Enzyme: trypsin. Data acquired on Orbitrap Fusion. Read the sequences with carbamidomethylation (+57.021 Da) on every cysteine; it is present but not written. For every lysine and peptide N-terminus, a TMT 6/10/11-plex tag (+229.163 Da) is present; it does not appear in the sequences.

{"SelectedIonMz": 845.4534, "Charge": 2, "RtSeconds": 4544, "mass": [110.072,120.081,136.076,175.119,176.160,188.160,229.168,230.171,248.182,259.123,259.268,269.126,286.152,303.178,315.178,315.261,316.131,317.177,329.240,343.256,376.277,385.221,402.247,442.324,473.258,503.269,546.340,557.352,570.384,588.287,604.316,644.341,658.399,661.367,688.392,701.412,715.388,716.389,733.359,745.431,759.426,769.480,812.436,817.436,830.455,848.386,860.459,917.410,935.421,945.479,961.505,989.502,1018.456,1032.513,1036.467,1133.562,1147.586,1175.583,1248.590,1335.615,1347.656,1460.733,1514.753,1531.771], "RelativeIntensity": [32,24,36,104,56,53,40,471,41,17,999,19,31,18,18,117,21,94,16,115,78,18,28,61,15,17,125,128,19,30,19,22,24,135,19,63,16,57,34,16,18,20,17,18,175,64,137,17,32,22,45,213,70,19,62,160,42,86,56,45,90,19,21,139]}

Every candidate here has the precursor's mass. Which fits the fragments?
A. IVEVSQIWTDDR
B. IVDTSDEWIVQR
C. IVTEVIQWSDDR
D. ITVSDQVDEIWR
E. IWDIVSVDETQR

Answer: B

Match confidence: 0.99
Fragment assignments:
* 175.12 = y1 +R
* 303.18 = y2 +Q
* 402.25 = y3 +V
* 701.41 = y5 +WI
* 830.46 = y6 +E
* 945.48 = y7 +D
* 1032.51 = y8 +S
* 1133.56 = y9 +T
* 1248.59 = y10 +D
* 1347.66 = y11 +V
* 343.26 = b1 +I
* 442.32 = b2 +V
* 557.35 = b3 +D
* 658.40 = b4 +T
* 745.43 = b5 +S
* 860.46 = b6 +D
* 989.50 = b7 +E
* 1175.58 = b8 +W
* 286.15 = y2-NH3
* 385.22 = y3-NH3
* 315.26 = a1
* 961.51 = a7
* 1147.59 = a8
* 230.17 = cleaved tag